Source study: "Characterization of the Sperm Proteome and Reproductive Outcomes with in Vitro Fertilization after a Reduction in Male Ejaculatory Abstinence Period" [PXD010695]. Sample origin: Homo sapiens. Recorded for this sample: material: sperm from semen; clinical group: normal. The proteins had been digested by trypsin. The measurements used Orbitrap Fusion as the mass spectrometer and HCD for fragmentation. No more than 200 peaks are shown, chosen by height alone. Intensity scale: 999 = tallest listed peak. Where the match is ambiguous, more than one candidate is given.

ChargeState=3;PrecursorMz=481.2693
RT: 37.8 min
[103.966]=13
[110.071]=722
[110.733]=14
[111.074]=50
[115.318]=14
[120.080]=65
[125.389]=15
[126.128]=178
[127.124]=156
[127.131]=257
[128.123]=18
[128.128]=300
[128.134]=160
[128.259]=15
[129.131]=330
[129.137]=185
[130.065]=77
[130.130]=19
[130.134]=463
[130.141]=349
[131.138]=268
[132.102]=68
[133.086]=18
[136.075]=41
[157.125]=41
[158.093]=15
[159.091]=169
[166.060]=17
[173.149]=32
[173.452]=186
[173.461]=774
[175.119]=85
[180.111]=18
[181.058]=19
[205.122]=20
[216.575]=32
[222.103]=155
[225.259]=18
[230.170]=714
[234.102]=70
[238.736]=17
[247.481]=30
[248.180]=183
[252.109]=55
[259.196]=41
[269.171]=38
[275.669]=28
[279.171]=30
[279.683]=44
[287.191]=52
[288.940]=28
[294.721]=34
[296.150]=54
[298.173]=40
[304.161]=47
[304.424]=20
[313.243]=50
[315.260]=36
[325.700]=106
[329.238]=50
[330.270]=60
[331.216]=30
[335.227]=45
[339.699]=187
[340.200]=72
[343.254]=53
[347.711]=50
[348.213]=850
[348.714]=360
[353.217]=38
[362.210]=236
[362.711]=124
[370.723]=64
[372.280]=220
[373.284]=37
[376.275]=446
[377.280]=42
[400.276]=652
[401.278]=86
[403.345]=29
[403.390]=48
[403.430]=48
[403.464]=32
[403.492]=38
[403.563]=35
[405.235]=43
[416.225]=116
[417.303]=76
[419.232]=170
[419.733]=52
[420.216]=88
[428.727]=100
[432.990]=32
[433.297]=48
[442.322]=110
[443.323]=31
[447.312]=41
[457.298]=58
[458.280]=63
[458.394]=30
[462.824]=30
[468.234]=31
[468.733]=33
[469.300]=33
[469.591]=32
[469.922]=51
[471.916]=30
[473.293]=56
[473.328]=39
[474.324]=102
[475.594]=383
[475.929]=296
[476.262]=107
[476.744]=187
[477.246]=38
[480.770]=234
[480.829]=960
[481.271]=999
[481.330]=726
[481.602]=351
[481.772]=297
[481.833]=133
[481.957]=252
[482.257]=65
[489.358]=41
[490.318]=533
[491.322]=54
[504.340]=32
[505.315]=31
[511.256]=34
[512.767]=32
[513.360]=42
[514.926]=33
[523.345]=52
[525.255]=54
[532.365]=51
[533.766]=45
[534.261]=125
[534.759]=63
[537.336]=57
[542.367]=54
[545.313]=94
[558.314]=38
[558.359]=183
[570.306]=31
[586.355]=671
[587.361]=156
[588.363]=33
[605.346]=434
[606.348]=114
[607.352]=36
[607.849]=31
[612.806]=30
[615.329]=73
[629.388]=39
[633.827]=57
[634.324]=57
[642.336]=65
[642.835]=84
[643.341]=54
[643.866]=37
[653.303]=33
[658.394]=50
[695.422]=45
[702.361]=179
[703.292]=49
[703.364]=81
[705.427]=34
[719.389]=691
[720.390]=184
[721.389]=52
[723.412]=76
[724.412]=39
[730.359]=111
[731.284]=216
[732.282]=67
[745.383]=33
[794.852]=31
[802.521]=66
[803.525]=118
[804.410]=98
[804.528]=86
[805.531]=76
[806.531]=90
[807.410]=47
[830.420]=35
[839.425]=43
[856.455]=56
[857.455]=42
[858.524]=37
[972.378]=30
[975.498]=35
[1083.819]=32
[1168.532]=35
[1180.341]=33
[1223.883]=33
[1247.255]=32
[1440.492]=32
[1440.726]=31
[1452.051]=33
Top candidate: (tmt)-GIWHNDNK(tmt)
Conf.: 99%
PTMs: a TMT 6/10/11-plex tag on the N-terminus and a TMT 6/10/11-plex tag on K8 | Monoisotopic mass: 1440.7879 Da | Mass error: -1.3 ppm | Matched intensity: 53% | Backbone bonds with an ion: 7 of 7 | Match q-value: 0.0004 | Order not shown by the fragments: none
Fragment assignments: 376.275 = y1, 490.318 = y2, 605.346 = y3, 719.389 = y4, 428.727 = y5^2+, 287.191 = b1, 400.276 = b2, 586.355 = b3, 723.412 = b4, 362.210 = b4^2+, 419.232 = b5^2+, 476.744 = b6^2+, 533.766 = b7^2+, 473.293 = y2-NH3, 702.361 = y4-NH3, 839.425 = y5-NH3, 420.216 = y5-NH3^2+, 468.234 = b6-NH3^2+, 525.255 = b7-NH3^2+, 259.196 = a1, 372.280 = a2, 558.359 = a3, 695.422 = a4, 475.594 = parent-NH3^3+, 481.271 = parent^3+, 252.109 = internal HN, 110.071 = H immonium, 159.091 = W immonium, 230.170 = whole tag, 126.128 = reporter ion, 127.124 = reporter ion, 127.131 = reporter ion, 128.123 = reporter ion, 128.128 = reporter ion, 128.134 = reporter ion, 129.131 = reporter ion, 129.137 = reporter ion, 130.130 = reporter ion, 130.134 = reporter ion, 130.141 = reporter ion, 131.138 = reporter ion, 111.074 = H immonium iso1, 362.711 = b4^2+ iso1, 373.284 = a2 iso1, 377.280 = y1 iso1, 401.278 = b2 iso1, 419.733 = b5^2+ iso1, 468.733 = b6-NH3^2+ iso1, 475.929 = parent-NH3^3+ iso1, 476.262 = parent-NH3^3+ iso2, 477.246 = b6^2+ iso1, 481.602 = parent^3+ iso1, 491.322 = y2 iso1, 587.361 = b3 iso1, 588.363 = b3 iso2, 606.348 = y3 iso1, 607.352 = y3 iso2, 703.364 = y4-NH3 iso1, 720.390 = y4 iso1, 721.389 = y4 iso2, 724.412 = b4 iso1